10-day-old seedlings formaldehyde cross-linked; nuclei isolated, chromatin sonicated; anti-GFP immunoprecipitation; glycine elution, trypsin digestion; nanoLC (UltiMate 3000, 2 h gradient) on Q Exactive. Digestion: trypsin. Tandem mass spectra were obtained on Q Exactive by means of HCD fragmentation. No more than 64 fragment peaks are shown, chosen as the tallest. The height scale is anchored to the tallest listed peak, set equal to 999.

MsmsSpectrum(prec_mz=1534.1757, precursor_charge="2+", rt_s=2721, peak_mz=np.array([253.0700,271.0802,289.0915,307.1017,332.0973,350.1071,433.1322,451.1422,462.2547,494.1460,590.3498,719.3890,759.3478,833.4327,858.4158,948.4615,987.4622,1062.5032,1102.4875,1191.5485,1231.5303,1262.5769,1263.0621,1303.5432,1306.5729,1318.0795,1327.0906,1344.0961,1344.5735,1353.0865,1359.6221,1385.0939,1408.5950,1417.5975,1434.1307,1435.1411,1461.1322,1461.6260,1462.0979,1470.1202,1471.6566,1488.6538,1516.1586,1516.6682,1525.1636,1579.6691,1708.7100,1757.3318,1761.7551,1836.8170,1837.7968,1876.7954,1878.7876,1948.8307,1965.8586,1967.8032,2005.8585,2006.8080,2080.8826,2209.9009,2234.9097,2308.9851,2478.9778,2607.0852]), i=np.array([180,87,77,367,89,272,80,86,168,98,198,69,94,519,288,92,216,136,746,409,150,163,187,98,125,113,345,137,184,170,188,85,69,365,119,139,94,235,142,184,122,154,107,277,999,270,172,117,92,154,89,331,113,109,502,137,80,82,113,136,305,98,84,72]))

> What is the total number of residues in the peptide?
Length: 27 residues.

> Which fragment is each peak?
462.2547 y4 | 590.3498 y5 +K | 719.3890 y6 +E | 833.4327 y7 +N | 948.4615 y8 +D | 1062.5032 y9 +N | 1191.5485 y10 +E | 1306.5729 y11 +D | 1579.6691 y14 +GSE | 1708.7100 y15 +E | 1836.8170 y16 +K | 1965.8586 y17 +E | 2080.8826 y18 +D | 2209.9009 y19 +E | 2308.9851 y20 +V | 1262.5769 y22++ +SK | 1327.0906 y23++ +E | 1434.1307 y25++ +VD | 759.3478 b7 | 858.4158 b8 +V | 987.4622 b9 +E | 1102.4875 b10 +D | 1231.5303 b11 +E | 1359.6221 b12 +K | 1488.6538 b13 +E | 1761.7551 b16 +GSE | 1876.7954 b17 +D | 2005.8585 b18 +E | 2234.9097 b20 +ND | 1303.5432 b23++ +NEK | 1353.0865 b24++ +V | 1417.5975 b25++ +E | 1461.1322 b26++ +S | 1948.8307 y17-NH3 | 1318.0795 y23-H2O++ | 1471.6566 b13-NH3 | 1344.5735 b24-NH3++ | 1408.5950 b25-H2O++ | 1525.1636 prec-H2O++ | 1461.6260 b26++ iso1

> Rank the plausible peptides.
AEVDESKVEDEKEGSEDENDNEKVESK (prob. 99%)

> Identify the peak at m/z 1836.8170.
The peak at m/z 1836.8170 belongs to y16, i.e. the last 16 residues (KEGSEDENDNEKVESK), charge 1+.

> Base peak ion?
That's prec-H2O++ at m/z 1525.1636, in other words the whole peptide after loss of water.

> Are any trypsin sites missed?
Yes, 3: after K7, K12 and K23.

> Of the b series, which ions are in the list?
b7, b8, b9, b10, b11, b12, b13, b16, b17, b18, b20, b23, b24, b25 and b26.